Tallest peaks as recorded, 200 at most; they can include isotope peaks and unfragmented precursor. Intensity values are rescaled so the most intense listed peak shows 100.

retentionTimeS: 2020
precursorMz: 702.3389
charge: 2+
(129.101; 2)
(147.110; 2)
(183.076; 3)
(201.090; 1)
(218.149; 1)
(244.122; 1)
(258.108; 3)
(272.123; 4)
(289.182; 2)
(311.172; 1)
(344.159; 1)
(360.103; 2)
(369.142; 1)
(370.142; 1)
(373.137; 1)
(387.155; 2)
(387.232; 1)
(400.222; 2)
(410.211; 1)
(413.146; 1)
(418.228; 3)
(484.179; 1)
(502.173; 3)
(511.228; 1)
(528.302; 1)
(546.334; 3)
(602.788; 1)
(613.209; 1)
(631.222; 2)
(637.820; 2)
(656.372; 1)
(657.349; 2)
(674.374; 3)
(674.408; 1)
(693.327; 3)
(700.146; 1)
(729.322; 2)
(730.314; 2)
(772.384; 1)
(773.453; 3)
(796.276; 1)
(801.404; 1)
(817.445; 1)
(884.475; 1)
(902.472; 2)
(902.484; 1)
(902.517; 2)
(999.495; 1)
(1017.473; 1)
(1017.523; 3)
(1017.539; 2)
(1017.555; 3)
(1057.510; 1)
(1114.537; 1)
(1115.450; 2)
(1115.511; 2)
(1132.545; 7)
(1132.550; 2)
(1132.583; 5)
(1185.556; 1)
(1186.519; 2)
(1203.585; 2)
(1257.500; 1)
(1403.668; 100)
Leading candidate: [+42.0106]-SAADDEVQKEAAK (very high)
Modifications: acetylation on the N-terminus | Chemical formula: C57H94N16O25 | Error: +4.0 ppm | Explained intensity: 79% | Bonds covered: 12 of 12 | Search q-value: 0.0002 | Taxon: Fasciola hepatica | Precursor neutral mass: 1402.663 Da
Peak assignments:
y1: 147.11
y2: 218.15
y3: 289.18
y4: 418.23
y5: 546.33
y6: 674.37
y7: 773.45
y7++: 387.23
y8: 902.48
y9: 1017.52
y10: 1132.55
y11: 1203.59
y12++: 637.82
b2: 201.09
b3: 272.12
b4: 387.16
b5: 502.17
b6: 631.22
b11: 1186.52
y1-H2O: 129.10
y4-H2O: 400.22
y6-H2O: 656.37
y6-NH3: 657.35
y8-H2O: 884.48
y9-H2O: 999.50
y10-H2O: 1114.54
y10-NH3: 1115.51
y11-H2O: 1185.56
b2-H2O: 183.08
b4-H2O: 369.14
b6-H2O: 613.21
prec-H2O++: 693.33
prec: 1403.67
internal AAD: 258.11
internal DDE: 360.10
internal AADD: 373.14

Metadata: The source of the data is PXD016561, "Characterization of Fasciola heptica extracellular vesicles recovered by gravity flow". Species of origin: Fasciola hepatica. The sample: material: extracellular vesicles from excretory-secretory products; time: adult stage, 5 h culture; extract: gravity flow dialysis isolation. For digestion, trypsin was used.